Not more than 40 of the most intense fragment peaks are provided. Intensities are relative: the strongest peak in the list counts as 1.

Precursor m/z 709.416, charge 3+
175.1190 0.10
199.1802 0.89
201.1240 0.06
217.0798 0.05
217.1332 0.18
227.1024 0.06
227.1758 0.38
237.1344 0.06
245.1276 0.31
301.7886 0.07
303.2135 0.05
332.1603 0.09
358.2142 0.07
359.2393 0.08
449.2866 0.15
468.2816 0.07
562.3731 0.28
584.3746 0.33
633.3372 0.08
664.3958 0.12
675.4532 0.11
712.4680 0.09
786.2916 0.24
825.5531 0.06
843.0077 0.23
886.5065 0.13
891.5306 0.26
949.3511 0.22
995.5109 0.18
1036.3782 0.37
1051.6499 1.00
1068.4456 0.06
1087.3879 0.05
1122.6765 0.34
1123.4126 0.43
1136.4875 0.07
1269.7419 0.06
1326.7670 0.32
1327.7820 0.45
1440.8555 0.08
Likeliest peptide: LLESPFIGFAPELKPNLLK, probability 90%
Chemical formula: C103H164N22O26; Matched intensity: 52%; Bonds covered: 8 of 18; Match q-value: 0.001; Source protein: Serine aminopeptidase S33 domain-containing protein (SMACR_06635, A0A8S8ZP31); Protein positions: 139-157; Organism: Sordaria macrospora; Specificity: one end was not made by the enzyme
Peak labels: a(2) (199.1802), internal ES (217.0798), internal PF-CO (217.1332), internal PE (227.1024), b(2) (227.1758), internal PF (245.1276), internal SPF (332.1603), internal PELK (468.2816), y(5) (584.3746), internal PFIGFA (633.3372), y(6) (712.4680), y(7) (825.5531), y(9) (1051.6499), y(10) (1122.6765), y(11) (1269.7419), y(12) (1326.7670)

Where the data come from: Sample from Sordaria macrospora. Proteolytic enzyme: trypsin.